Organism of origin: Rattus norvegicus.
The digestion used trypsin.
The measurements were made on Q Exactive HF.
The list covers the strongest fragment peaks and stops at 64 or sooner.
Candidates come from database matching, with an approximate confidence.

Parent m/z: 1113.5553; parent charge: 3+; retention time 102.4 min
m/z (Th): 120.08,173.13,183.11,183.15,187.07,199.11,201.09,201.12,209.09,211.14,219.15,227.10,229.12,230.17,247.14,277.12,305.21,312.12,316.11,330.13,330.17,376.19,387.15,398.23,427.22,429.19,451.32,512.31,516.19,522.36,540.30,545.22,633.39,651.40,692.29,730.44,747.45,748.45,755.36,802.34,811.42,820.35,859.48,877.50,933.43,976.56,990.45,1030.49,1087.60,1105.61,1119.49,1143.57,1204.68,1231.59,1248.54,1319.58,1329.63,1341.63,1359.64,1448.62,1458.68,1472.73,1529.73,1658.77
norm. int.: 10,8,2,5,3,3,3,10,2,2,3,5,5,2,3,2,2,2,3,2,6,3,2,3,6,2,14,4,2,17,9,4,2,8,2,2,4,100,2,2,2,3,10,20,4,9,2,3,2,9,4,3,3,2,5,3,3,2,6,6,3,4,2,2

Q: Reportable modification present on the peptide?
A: Yes, modified as follows: a TMTpro tag on K29.

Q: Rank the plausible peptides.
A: SLEPLPSSGTDFGALGEEAEFVEVEPEAK[TMTpro]
Match confidence: 99%

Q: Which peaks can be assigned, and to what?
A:
120.08: F immonium
173.13: a2
183.11: b2-H2O
183.15: int(PL-CO)
187.07: int(GE)
199.11: int(EP-CO)
201.09: int(EA)
201.12: b2
209.09: int(EP-H2O)
211.14: int(PL)
219.15: int(FV-CO)
227.10: int(EP)
229.12: int(VE)
247.14: int(FV)
277.12: int(EF)
305.21: intact tag
312.12: int(EEA-H2O)
316.11: int(GEE)
330.13: int(EEA)
330.17: b3
376.19: int(EFV)
387.15: int(GEEA)
427.22: b4
429.19: int(LGEE)
451.32: y1
512.31: a5
522.36: y2
540.30: b5
545.22: int(PSSGTD)
633.39: y3-H2O
651.40: y3
730.44: y4-H2O
748.45: y4
811.42: b8
859.48: y5-H2O
877.50: y5
976.56: y6
1087.60: y7-H2O
1105.61: y7
1204.68: y8
1231.59: b12
1341.63: b14-H2O
1359.64: b14
1472.73: b15

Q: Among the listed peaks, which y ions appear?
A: y1, y2, y3, y4, y5, y6, y7 and y8.

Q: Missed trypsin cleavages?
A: Count: 0.

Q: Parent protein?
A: Sorting and assembly machinery component 50 homolog (Samm50, Q6AXV4), residues 8 to 36.